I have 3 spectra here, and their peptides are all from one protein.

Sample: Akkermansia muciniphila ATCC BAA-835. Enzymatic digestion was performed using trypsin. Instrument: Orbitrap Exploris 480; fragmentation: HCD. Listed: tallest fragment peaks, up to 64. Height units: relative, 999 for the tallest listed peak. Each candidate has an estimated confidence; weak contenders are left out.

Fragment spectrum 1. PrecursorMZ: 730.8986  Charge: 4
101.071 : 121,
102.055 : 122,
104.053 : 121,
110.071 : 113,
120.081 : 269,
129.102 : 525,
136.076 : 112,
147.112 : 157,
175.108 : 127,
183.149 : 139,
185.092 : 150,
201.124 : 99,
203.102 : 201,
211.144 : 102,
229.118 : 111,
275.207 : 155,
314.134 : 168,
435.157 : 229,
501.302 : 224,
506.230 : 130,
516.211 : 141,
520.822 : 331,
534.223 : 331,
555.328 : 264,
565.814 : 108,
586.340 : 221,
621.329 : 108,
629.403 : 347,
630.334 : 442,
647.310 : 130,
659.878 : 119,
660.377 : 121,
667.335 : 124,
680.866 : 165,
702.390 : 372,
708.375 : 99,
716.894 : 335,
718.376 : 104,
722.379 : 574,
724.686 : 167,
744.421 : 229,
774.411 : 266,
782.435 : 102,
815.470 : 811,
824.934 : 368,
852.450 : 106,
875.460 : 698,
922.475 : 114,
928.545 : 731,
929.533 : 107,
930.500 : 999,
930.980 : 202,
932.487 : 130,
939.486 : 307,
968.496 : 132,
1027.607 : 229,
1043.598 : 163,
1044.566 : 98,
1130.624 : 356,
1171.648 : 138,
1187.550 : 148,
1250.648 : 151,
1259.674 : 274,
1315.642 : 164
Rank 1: RLGIDFLDLQTTDNFMPPLRALFAR
Confidence in the match: 90%
Assignments: 930.500 is b8+ | 815.470 is b7+ | 875.460 is b15++ | 702.390 is b6+ | 824.934 is y14++ | 716.894 is y12++ | 520.822 is y9++ | 939.486 is y16++ | 120.081 is imm(F) | 774.411 is y13++ | 555.328 is b5+ | 586.340 is y10++ | 930.980 is y16-NH3++ | 203.102 is internal-TT | 1043.598 is b9+ | 185.092 is internal-TT-H2O | 183.149 is internal-PL-CO | 1171.648 is b10+ | 175.108 is internal-TT-CO | 104.053 is imm(M) | 101.071 is imm(Q) | 660.377 is y11++ isotope | 659.878 is y11++ | 229.118 is internal-ID | 211.144 is internal-PL | 708.375 is y12-NH3++ | 201.124 is internal-ID-CO

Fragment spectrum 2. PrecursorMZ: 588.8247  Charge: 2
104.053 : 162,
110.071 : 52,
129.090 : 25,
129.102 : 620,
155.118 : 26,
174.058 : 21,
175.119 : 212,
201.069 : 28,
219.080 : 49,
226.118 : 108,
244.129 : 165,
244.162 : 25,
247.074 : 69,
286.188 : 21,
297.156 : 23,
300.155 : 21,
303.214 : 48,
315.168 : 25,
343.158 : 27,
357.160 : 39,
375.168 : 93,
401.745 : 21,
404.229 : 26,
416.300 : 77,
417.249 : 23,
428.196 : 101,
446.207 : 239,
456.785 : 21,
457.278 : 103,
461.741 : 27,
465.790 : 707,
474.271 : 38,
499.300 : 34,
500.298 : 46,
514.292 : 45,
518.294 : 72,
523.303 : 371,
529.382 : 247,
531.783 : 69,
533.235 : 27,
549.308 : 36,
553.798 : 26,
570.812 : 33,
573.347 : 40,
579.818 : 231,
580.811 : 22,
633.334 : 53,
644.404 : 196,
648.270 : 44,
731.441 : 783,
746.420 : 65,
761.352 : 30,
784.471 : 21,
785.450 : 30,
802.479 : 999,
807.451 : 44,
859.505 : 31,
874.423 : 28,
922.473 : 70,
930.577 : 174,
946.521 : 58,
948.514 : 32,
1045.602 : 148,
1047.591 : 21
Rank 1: MDKASDILKR
Confidence in the match: 99%
Assignments: 802.479 is y7+ | 731.441 is y6+ | 465.790 is y8++ | 523.303 is y9++ | 529.382 is y4+ | 446.207 is b4+ | 579.818 is prec-H2O++ | 175.119 is y1+ | 644.404 is y5+ | 930.577 is y8+ | 244.129 is internal-DK | 104.053 is imm(M) | 1045.602 is y9+ | 457.278 is y8-NH3++ | 428.196 is b4-H2O+ | 375.168 is b3+ | 416.300 is y3+ | 247.074 is b2+ | 219.080 is a2+ | 303.214 is y2+ | 514.292 is y9-H2O++ | 648.270 is b6+ | 357.160 is b3-H2O+ | 761.352 is b7+ | 785.450 is y7-NH3+ | 533.235 is b5+ | 315.168 is internal-DKA | 784.471 is y7-H2O+ | 401.745 is y7++ | 286.188 is y2-NH3+ | 456.785 is y8-H2O++

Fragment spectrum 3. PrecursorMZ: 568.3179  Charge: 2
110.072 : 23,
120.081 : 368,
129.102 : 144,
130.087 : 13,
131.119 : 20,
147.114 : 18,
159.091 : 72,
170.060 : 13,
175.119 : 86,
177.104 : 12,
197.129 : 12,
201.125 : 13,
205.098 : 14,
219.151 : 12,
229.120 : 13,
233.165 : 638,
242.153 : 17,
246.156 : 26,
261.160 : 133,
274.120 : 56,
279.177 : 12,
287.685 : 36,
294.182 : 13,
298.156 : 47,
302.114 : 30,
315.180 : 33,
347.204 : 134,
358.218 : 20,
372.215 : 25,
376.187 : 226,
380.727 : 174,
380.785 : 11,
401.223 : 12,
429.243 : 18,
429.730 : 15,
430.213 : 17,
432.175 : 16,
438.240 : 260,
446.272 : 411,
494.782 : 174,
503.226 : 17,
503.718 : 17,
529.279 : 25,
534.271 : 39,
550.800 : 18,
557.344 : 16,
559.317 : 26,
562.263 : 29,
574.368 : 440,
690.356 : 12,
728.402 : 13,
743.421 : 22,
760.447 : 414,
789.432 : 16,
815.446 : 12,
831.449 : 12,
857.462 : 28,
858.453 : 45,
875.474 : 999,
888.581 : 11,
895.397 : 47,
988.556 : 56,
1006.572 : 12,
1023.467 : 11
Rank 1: FIDWKVTAR
Confidence in the match: 99%
Assignments: 875.474 is y7+ | 233.165 is a2+ | 574.368 is y5+ | 760.447 is y6+ | 446.272 is y4+ | 120.081 is imm(F) | 438.240 is y7++ | 376.187 is b3+ | 380.727 is y6++ | 494.782 is y8++ | 347.204 is y3+ | 261.160 is b2+ | 175.119 is y1+ | 159.091 is imm(W) | 988.556 is y8+ | 274.120 is internal-DW-CO | 858.453 is y7-NH3+ | 534.271 is a4+ | 287.685 is y5++ | 315.180 is internal-WK | 302.114 is internal-DW | 562.263 is b4+ | 857.462 is y7-H2O+ | 246.156 is y2+ | 559.317 is prec-H2O++ | 372.215 is y6-NH3++ | 529.279 is internal-DWKV | 743.421 is y6-NH3+ | 429.243 is y4-NH3+ | 557.344 is y5-NH3+ | 789.432 is b6+ | 429.730 is y7-NH3++ | 229.120 is internal-ID | 201.125 is internal-VT | 690.356 is b5+ | 279.177 is y5-NH3++

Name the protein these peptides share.
DUF58 domain-containing protein (Amuc_1780, B2UMP2).

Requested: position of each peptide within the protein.
MDKASDILKR (1-10), FIDWKVTAR (55-63), RLGIDFLDLQTTDNFMPPLRALFAR (265-289).

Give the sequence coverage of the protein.
44 of 296 residues (15%).